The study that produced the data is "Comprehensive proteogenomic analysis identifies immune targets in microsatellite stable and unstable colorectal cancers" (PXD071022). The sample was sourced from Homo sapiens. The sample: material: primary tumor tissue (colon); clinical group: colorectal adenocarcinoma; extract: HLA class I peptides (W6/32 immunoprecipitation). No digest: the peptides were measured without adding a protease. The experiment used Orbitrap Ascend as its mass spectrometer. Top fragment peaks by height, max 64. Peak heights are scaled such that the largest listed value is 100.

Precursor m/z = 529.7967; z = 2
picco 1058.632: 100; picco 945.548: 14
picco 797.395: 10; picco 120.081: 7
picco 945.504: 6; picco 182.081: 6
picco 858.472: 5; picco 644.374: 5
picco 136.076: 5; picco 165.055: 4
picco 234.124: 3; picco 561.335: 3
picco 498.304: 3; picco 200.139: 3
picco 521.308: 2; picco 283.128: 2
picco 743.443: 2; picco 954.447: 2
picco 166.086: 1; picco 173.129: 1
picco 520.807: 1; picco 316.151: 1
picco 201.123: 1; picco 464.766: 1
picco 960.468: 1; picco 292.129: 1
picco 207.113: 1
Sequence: ISDVLQRDL
Confidence: fairly high
Competing matches: none found
Modifications: none
Monoisotopic mass: 1057.5768 Da
Error: +2.0 ppm
Matched intensity: 11%
Bond coverage: 4 of 8
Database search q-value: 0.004
Stretches of unproven order: L5-L9
Marked peaks: {"a2": 173.129, "b2": 201.123, "b3": 316.151, "y5": 644.374, "y6": 743.443, "y7": 858.472, "y8": 945.504}